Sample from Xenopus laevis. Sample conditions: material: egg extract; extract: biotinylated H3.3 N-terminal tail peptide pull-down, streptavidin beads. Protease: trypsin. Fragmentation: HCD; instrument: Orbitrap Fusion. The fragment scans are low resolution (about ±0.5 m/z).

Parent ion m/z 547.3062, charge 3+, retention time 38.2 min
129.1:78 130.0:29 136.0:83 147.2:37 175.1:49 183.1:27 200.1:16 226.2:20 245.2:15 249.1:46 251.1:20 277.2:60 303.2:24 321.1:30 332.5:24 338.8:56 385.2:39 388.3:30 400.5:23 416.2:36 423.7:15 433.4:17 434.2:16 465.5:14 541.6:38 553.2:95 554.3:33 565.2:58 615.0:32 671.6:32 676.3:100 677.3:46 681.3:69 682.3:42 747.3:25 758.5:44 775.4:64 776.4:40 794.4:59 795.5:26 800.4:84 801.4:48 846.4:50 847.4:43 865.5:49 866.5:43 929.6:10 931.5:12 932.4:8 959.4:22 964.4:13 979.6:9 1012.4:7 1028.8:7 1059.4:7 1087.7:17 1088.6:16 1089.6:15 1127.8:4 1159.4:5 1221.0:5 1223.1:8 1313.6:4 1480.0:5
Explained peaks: 129.1 = a1, 136.0 = immonium Y, 175.1 = y1, 277.2 = y4 2+, 303.2 = y2, 338.8 = b5 2+, 385.2 = b3, 388.3 = b6 2+, 416.2 = y3, 423.7 = b7 2+, 433.4 = y7 2+, 541.6 = prec-H2O 3+, 553.2 = y4, 554.3 = y4 13C, 676.3 = b5, 677.3 = b5 13C, 681.3 = y5, 775.4 = b6, 776.4 = b6 13C, 794.4 = y6, 795.5 = y6 13C, 846.4 = b7, 865.5 = y7, 931.5 = a8, 959.4 = b8, 1087.7 = b9
Top hit: RLDYQVALQHLQR
Match probability: 99%
Formula: C72H118N24O20; Calculated mass: 1638.8954 Da; Explained intensity: 57%; Bonds covered: 9 of 12; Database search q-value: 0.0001